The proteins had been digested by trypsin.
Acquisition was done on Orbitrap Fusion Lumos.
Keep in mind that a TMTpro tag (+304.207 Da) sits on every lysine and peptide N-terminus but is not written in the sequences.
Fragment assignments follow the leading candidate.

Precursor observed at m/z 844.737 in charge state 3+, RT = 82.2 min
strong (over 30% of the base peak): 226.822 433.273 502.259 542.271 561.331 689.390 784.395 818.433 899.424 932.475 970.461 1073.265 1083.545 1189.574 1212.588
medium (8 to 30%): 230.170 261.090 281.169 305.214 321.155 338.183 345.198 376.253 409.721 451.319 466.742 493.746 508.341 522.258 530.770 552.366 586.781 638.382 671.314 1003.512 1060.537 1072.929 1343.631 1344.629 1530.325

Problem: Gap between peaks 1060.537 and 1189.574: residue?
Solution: Gap 129.037: glutamate (E), residue mass 129.043.

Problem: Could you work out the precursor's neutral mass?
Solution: 2531.189 Da. Working: subtract the proton mass 1.00728 from the m/z, then multiply by 3.

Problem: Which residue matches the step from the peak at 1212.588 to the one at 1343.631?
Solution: The peaks are 131.043 apart, matching methionine (M) with residue mass 131.040.

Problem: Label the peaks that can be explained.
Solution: internal EM 261.090, whole tag 305.214, y2-NH3 321.155, y2 338.183, b1 433.273, y4 542.271, b2 561.331, y5 671.314, b3 689.390, y6 784.395, b4 818.433, y7 899.424, b5 932.475, y8 970.461, b6 1003.512, b7 1060.537, y9 1083.545, b8 1189.574, y10 1212.588, y11 1343.631, y11 M+1 1344.629

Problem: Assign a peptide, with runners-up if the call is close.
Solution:
* QQQENAGEMELADLEGFYR 0.99

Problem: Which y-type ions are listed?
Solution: y2, y4, y5, y6, y7, y8, y9, y10 and y11.